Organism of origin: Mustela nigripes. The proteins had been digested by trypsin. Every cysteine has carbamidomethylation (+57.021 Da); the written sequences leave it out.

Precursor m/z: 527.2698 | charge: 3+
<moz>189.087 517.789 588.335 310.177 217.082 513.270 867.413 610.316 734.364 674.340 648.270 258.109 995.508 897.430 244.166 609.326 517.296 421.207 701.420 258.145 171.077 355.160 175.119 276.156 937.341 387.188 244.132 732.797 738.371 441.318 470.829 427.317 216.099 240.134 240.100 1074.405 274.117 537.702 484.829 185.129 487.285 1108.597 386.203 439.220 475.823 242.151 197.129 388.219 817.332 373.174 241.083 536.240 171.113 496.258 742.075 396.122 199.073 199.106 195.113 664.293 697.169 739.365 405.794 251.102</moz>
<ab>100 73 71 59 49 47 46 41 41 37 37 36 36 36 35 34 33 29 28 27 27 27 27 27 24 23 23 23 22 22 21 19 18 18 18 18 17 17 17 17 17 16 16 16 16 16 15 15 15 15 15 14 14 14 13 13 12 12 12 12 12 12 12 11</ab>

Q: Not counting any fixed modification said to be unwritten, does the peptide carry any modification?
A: No, nothing to report.

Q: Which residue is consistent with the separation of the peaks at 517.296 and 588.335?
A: The gap amounts to 71.039; the matching residue is alanine (A) at residue mass 71.037.

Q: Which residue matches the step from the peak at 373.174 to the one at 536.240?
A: The gap comes to 163.066. The residue that fits is tyrosine (Y), residue mass 163.063.

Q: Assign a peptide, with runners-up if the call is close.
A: DKEYQSQIALQEK
Estimated confidence: 0.99

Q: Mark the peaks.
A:
- b2, 244.132
- y2-H2O, 258.145
- y2, 276.156
- b3-H2O, 355.160
- b3, 373.174
- y3-H2O, 386.203
- y3-NH3, 387.188
- y4, 517.296
- b4, 536.240
- y5, 588.335
- b5, 664.293
- y6, 701.420
Probably co-isolated: SEEQLKEEGIEYK [z=3] - b2 217.082, y2 310.177, y3 439.220, y5 609.326, y6 738.371, y7 867.413, y8 995.508, y9 1108.597